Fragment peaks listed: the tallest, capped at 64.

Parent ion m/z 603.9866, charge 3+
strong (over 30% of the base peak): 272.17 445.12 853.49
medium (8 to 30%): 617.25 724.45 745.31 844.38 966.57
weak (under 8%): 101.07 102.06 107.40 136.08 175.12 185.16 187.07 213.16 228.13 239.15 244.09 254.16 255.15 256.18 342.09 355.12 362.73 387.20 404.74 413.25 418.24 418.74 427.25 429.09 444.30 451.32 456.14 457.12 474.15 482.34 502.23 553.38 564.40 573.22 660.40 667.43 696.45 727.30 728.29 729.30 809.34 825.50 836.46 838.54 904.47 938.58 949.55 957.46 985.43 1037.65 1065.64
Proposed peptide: VRILANGEIVQDDDPR, probability 99%
Modified residues: none
Calculated monoisotopic mass: 1808.9381 Da
Error: -0.1 ppm
Matched intensity: 80%
Bonds covered: 13 of 15
From protein: Similar to RIKEN cDNA 2010107G23 (Predicted), isoform CRA_a (Fam241b, F7EPJ6)
Protein positions: 2-17
Measured neutral mass: 1808.938 Da
Peak assignments:
y1 175.12
y2 272.17
y3 387.20
y4 502.23
y5 617.25
y6 745.31
y7 844.38
y8 957.46
b2 256.18
b4 482.34
b5 553.38
b6 667.43
b7 724.45
b7++ 362.73
b8 853.49
b8++ 427.25
b9 966.57
b10 1065.64
y2-H2O 254.16
y2-NH3 255.15
y6-H2O 727.30
y6-NH3 728.29
b2-NH3 239.15
b8-NH3 836.46
b8-H2O++ 418.24
b8-NH3++ 418.74
b9-NH3 949.55
a7 696.45
a8 825.50
a9 938.58
a10 1037.65
internal IV-CO 185.16
internal GE 187.07
internal IV 213.16
internal VQ 228.13
internal QD 244.09
internal QDDD 474.15
Imm-Q 101.07
Imm-E 102.06
y6-NH3 iso1 729.30

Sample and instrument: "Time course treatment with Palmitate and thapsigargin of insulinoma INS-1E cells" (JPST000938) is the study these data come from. Origin (species): Rattus rattus. The sample: material: INS-1E insulinoma cells; strain: INS-1E. Proteins were cut into peptides with trypsin. Spectra were acquired by HCD fragmentation; the instrument was LTQ Orbitrap Velos.